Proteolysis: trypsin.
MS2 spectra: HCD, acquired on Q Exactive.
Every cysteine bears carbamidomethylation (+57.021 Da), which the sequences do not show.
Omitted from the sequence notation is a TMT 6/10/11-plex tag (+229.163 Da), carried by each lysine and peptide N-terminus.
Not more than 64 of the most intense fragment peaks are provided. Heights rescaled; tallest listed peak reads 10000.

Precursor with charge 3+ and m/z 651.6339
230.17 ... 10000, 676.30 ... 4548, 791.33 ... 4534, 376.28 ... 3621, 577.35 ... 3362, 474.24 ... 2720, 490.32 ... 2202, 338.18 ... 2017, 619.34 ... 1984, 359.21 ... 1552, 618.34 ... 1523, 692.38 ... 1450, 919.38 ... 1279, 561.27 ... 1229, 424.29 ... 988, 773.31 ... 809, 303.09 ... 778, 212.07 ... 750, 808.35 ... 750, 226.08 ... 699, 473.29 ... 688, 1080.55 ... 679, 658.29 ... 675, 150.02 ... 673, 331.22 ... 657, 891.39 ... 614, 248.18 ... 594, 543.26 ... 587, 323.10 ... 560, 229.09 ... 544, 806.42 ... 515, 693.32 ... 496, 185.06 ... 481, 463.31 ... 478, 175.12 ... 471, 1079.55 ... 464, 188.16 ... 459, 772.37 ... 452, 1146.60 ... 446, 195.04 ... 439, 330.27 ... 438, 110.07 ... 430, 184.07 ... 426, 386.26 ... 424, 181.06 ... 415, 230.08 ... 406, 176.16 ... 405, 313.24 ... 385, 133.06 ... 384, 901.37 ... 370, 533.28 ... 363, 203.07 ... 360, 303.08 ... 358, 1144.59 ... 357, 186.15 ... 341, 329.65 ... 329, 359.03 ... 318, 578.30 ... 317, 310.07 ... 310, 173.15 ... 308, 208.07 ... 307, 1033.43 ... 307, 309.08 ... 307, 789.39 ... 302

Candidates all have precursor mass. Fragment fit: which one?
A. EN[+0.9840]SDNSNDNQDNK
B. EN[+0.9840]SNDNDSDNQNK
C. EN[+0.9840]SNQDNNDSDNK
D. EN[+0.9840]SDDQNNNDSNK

Option D: EN[+0.9840]SDDQNNNDSNK.

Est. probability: 0.99
Interpreted peaks:
185.06 internal N[+0.9840]S-H2O
203.07 internal N[+0.9840]S
229.09 internal NN
230.08 internal ND
230.17 whole tag
331.22 a1
338.18 y4-NH3^2+
359.21 b1
376.28 y1
473.29 y2-NH3
474.24 b2
490.32 y2
533.28 a3
543.26 b3-H2O
561.27 b3
577.35 y3
658.29 b4-H2O
676.30 b4
692.38 y4
773.31 b5-H2O
789.39 y5-NH3
791.33 b5
806.42 y5
891.39 a6
901.37 b6-H2O
919.38 b6
1033.43 b7